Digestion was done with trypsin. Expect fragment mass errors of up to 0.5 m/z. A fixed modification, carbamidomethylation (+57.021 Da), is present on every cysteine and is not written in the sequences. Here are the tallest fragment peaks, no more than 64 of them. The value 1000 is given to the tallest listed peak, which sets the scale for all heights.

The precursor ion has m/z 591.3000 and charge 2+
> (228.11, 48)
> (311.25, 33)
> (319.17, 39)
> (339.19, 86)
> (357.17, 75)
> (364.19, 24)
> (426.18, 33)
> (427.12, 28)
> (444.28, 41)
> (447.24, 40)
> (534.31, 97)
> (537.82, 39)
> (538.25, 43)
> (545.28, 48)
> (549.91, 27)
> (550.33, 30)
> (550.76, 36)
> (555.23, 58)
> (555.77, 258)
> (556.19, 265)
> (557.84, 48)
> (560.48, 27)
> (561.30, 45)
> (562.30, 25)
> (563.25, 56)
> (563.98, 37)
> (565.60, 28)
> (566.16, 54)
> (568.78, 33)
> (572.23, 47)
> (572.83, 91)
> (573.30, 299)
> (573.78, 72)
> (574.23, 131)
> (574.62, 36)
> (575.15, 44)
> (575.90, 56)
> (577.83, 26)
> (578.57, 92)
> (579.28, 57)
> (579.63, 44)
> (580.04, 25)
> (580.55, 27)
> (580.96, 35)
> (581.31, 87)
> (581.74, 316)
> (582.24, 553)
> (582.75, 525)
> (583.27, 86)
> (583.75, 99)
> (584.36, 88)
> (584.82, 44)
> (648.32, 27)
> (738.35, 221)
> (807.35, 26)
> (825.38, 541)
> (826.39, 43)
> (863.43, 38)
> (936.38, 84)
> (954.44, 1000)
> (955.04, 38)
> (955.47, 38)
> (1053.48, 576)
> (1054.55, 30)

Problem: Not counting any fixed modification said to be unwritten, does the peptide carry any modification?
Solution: None to report.

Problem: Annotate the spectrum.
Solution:
319.17	y3
447.24	y4
534.31	y5
738.35	y7
825.38	y8
954.44	y9
1053.48	y10
228.11	b2
357.17	b3
444.28	b4
648.32	b6
863.43	b8
807.35	y8-H2O
936.38	y9-H2O
339.19	b3-H2O
426.18	b4-H2O
573.30	b5-H2O or y6-H2O
582.24	prec-H2O^2
826.39	y8 iso1
1054.55	y10 iso1

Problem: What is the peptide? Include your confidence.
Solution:
* KVESFGSQSGR (prob. 0.99)

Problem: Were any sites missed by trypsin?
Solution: Uncut after K1; total 1.

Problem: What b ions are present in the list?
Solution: b2, b3, b4, b6 and b8.

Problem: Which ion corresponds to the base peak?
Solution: The annotation at m/z 954.44 is y9, which stands for the last 9 residues (ESFGSQSGR), charge 1+.

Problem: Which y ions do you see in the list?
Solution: y3, y4, y5, y7, y8, y9 and y10.